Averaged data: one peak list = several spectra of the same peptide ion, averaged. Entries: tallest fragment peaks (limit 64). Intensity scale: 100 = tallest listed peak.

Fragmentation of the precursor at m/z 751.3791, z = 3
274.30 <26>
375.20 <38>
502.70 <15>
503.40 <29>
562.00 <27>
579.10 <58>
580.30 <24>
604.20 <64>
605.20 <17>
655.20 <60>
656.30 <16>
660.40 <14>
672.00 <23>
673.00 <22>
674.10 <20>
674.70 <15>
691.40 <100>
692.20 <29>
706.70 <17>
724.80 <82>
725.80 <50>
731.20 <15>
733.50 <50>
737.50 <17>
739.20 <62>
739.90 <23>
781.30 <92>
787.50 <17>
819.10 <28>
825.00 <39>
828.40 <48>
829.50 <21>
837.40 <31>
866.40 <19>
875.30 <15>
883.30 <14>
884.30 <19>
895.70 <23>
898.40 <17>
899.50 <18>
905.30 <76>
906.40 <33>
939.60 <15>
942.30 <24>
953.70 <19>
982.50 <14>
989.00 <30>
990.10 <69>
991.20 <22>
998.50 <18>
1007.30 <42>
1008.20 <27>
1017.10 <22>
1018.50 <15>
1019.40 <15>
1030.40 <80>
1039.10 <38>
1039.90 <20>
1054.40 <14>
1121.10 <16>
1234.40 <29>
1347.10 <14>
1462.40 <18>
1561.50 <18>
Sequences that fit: {"GYMNIDELANLLDVSTQTVR": "99%"}
Modifications: none; Formula: C96H158N26O34S; Theoretical neutral mass: 2251.1154 Da; Intensity explained: 46%
Identified fragments:
375.20 → y3
604.20 → y5
691.40 → y6
905.30 → y8
1018.50 → y9
837.40 → y15++
579.10 → b5
1007.30 → b9
1234.40 → b11
674.70 → b12++
1561.50 → b14
781.30 → b14++
825.00 → b15++
875.30 → b16++
939.60 → b17++
990.10 → b18++
1039.10 → b19++
866.40 → b16-H2O++
1030.40 → b19-H2O++
605.20 → y5 isotope
906.40 → y8 isotope
1008.20 → b9 isotope

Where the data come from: The material is from Escherichia coli. Spectra were acquired by CID fragmentation. Expect fragment mass errors of up to 0.5 m/z.